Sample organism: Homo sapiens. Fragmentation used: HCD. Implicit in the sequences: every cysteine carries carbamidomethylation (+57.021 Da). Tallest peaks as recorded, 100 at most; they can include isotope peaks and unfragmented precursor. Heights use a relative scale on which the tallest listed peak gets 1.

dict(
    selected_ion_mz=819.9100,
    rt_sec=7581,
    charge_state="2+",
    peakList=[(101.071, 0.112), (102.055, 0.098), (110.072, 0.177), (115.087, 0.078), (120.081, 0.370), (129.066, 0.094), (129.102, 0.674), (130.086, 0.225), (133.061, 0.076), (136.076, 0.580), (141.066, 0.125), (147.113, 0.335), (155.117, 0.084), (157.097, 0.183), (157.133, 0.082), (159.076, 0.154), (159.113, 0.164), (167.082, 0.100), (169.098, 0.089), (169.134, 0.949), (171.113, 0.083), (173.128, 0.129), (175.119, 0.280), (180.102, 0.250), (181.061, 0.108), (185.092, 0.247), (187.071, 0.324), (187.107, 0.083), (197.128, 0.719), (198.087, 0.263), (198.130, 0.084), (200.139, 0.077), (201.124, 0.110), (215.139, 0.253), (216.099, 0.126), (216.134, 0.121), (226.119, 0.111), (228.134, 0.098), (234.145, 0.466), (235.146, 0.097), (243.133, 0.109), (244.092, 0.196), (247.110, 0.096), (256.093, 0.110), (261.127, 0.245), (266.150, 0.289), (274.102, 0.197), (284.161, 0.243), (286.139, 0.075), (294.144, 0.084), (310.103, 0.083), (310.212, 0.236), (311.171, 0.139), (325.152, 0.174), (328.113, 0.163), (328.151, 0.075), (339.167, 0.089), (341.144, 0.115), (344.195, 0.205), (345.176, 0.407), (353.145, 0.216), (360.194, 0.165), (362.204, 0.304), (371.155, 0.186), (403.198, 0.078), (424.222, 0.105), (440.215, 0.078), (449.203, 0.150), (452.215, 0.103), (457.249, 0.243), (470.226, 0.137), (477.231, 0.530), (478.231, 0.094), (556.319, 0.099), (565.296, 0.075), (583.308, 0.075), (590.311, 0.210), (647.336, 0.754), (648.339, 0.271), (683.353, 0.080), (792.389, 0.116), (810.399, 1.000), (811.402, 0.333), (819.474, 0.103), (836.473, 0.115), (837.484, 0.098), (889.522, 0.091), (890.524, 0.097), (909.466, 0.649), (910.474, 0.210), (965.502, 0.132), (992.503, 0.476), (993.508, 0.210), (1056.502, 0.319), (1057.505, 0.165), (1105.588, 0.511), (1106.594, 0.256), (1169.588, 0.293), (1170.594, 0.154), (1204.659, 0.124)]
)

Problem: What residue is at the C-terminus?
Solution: Lysine (K).

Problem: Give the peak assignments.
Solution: 147.113 y1, 234.145 y2, 362.204 y3, 477.231 y4, 590.311 y5, 647.336 y6, 810.399 y7, 909.466 y8, 1056.502 y9, 1169.588 y10, 683.353 y12^2, 187.071 b2, 274.102 b3, 371.155 b4, 470.226 b5, 583.308 b6, 129.102 y1-H2O, 130.086 y1-NH3, 216.134 y2-H2O, 344.195 y3-H2O, 345.176 y3-NH3, 792.389 y7-H2O, 992.503 y9-CH4SO, 1105.588 y10-CH4SO, 1204.659 y11-CH4SO, 256.093 b3-H2O, 353.145 b4-H2O, 452.215 b5-H2O, 565.296 b6-H2O, 159.076 a2, 157.097 int SP-CO, 167.082 int SP-H2O, 169.134 int PV-CO, 171.113 int GL, 185.092 int SP, 197.128 int PV, 198.087 int QS-H2O, 216.099 int QS, 244.092 int DQ, 247.110 int M[Oxidation]V, 261.127 int LM[Oxidation], 266.150 int SPV-H2O, 284.161 int SPV, 286.139 int GLD, 310.212 int PVL, 360.194 int VLM[Oxidation], 449.203 int YGLD, 457.249 int PVLM[Oxidation], 556.319 int PVLM[Oxidation]V, 101.071 imm(Q), 136.076 imm(Y), 198.130 int PV+i, 235.146 y2+i, 478.231 y4+i, 648.339 y6+i, 811.402 y7+i, 910.474 y8+i, 993.508 y9-CH4SO+i, 1057.505 y9+i, 1106.594 y10-CH4SO+i, 1170.594 y10+i

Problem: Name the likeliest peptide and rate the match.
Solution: ADSPVLM[Oxidation]VYGLDQSK
How sure: almost certain
Other contenders: n/a

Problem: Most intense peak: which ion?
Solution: mz=810.399; ion=y7; description=the last 7 residues (YGLDQSK), charge 1+

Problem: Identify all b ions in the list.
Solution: b2, b3, b4, b5 and b6.

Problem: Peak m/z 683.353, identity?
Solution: m/z 683.353 corresponds to y12^2, i.e. the last 12 residues (PVLMVYGLDQSK), charge 2+.

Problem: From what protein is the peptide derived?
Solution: Heterogeneous nuclear ribonucleoprotein L (HNRNPL, P14866), residues 379 to 393.